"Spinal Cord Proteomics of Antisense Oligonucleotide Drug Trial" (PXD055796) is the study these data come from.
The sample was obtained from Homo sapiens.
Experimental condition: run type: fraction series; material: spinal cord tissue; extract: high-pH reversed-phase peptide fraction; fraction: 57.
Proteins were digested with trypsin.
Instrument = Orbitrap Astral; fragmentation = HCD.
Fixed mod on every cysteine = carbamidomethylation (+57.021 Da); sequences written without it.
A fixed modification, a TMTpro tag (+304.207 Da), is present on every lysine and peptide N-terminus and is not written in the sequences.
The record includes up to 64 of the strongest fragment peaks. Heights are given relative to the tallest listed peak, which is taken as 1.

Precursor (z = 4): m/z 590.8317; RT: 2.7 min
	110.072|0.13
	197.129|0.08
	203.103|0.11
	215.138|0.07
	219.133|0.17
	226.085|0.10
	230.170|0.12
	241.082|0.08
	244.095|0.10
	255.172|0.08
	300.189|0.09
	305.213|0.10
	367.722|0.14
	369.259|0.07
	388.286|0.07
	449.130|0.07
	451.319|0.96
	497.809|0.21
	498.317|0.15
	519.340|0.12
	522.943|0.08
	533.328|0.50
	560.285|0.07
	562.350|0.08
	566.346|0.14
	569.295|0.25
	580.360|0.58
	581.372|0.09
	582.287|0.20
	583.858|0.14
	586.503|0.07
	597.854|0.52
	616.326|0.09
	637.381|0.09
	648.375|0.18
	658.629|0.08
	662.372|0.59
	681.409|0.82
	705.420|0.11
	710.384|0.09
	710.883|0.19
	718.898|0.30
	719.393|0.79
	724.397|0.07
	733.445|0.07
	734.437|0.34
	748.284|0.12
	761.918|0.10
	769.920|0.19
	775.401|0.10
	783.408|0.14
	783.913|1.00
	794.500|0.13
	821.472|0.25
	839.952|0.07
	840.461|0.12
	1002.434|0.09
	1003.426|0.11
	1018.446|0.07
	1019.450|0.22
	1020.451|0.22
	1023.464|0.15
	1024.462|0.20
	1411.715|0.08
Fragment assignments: y1 451.319, y2 580.360, y3 681.409, y4 794.500, b1(2+) 369.259, b3(2+) 497.809, b4(2+) 533.328, b5(2+) 597.854, b6(2+) 662.372, b7(2+) 719.393, b8(2+) 783.913, b9(2+) 840.461, y2-H2O 562.350, b7-H2O(2+) 710.384, b7-NH3(2+) 710.883, b8-NH3(2+) 775.401, internal-IT-H2O 197.129, internal-IT 215.138, tag ion 305.213
Peptide call: KQEAEENEITEK
Reliability: near certain
Modified residues: only the fixed ones; Backbone bonds with an ion: 10 of 11; From protein: Ubiquitin carboxyl-terminal hydrolase 8 (USP8, P40818); Position in protein: 506-517; Protein's organism: Homo sapiens; Residues whose order the peaks leave open: Q2-E3